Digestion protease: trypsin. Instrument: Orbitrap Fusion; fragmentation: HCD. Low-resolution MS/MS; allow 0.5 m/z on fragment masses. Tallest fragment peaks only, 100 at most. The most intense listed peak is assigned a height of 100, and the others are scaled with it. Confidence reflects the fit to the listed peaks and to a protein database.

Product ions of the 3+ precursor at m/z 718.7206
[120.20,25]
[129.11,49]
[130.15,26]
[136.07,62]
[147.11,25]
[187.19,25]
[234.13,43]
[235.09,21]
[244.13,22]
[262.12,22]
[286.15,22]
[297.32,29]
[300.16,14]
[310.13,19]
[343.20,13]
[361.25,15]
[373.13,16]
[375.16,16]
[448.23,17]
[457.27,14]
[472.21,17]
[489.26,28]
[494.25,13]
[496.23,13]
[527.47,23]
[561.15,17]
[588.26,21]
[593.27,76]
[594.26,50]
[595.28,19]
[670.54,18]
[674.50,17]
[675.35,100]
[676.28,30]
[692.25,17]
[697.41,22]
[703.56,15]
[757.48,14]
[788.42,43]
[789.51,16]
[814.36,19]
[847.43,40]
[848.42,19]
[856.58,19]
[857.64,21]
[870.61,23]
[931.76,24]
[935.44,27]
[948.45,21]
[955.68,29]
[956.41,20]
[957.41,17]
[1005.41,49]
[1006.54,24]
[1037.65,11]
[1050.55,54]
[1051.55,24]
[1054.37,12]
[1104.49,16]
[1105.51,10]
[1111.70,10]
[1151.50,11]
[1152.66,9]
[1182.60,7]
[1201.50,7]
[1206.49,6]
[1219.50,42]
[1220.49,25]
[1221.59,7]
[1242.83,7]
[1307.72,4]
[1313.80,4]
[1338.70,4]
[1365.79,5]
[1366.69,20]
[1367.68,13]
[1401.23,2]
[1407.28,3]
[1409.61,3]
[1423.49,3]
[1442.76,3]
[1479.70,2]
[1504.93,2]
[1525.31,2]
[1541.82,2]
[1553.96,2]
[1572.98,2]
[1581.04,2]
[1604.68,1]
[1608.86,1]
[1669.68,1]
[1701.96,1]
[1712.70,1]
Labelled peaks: y1 +K 147.11 | y3 +LT 361.25 | y5 +GA 489.26 | y6 +V 588.26 | y7 +S 675.35 | y8 +I 788.42 | y9 +F 935.44 | y10 +D 1050.55 | y12 +GV 1206.49 | y13 +T 1307.72 | b7 847.43 | b8 +T 948.45 | b9 +G 1005.41 | b10 +V 1104.49 | b11 +D 1219.50 | b12 +F 1366.69 | b13 +I 1479.70 | y1-H2O 129.11 | b11-H2O 1201.50 | a2 187.19 | a3 or y3-H2O 343.20 | y5-NH3 or a4 472.21 | y7 isotope 676.28 | y8 isotope 789.51 | b7 isotope 848.42 | b9 isotope 1006.54 | y10 isotope 1051.55 | b10 isotope 1105.51 | b11 isotope 1220.49 | b12 isotope 1367.68
Candidate: TLREFAETGVDFISVGALTK
Est. probability: 99%
Mods: none
Molecular formula: C97H156N24O31
Theoretical neutral mass: 2153.1368 Da
Precursor mass error: +1.5 ppm
Bond coverage: 11 of 19
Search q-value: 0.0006